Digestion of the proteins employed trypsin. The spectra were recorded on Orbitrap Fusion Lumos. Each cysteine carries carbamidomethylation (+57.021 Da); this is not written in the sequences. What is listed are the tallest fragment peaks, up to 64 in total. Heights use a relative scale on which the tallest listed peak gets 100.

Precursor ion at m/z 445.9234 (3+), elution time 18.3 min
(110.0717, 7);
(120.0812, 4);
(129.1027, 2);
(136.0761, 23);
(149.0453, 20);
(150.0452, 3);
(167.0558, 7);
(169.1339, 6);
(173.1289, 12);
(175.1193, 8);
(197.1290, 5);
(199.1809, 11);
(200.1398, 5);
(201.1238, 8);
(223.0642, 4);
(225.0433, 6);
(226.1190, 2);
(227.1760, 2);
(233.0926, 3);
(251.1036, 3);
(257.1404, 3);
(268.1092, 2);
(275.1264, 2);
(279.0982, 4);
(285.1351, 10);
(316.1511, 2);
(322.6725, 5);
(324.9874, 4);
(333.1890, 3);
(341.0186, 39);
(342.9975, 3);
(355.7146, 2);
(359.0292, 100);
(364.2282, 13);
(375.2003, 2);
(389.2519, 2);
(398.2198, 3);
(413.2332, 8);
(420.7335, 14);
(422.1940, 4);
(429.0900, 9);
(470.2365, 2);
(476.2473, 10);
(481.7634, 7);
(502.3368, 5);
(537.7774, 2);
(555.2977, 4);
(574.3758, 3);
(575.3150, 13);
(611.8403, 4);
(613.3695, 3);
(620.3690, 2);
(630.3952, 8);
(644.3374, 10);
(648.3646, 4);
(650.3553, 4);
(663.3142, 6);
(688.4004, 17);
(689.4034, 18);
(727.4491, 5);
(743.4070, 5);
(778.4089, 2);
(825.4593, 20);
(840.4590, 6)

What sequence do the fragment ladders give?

Neutral precursor mass: 1334.748 Da, from m/z 445.9234 at charge 3+.

y series from the C-terminal end, starting value H2O + H+ (19.018):
y1 175.1193: +156.1015 = R
y3 375.2003: +200.0810 = tentatively A + E, order unknown
y4 476.2473: +101.0470 = T
y5 575.3150: +99.0677 = V
y6 688.4004: +113.0854 = L/I
y7 825.4593: +137.0589 = H
Last y ion to MH+: 510.30 = a gap (residues unknown)

b ladder as read from the N-terminus, with a proton (1.007) as the base:
b2 227.1760: +226.1687 = tentatively L/I + L/I
b? 648.3646: +421.1886 = a gap (residues unknown)

b 227.1760 plus y 825.4593 differs from the neutral mass plus two protons by 284.13 = tentatively F + H, order unknown

So far the sequence reads [gap 226.1687][gap 284.13]HLVT[gap 200.0810]R, with masses in place of the unread parts. L = Leu or Ile.

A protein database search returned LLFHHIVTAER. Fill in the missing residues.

- LL: calculated 226.168, observed 226.1687
- FH: calculated 284.127, observed 284.13
- AE: calculated 200.080, observed 200.0810
Calculated mass 1334.746 Da; observed 1334.748 Da.

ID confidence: very high
Fragment matches:
ion	m/z
y1	175.1193
y3	375.2003
y4	476.2473
y5	575.3150
y6	688.4004
y7	825.4593
y7^2+	413.2332
y8^2+	481.7634
y9^2+	555.2977
y10^2+	611.8403
b2	227.1760
b5	648.3646
a2	199.1809
a5	620.3690
internal-LFH	398.2198
internal-FHH	422.1940
imm(H)	110.0717
imm(F)	120.0812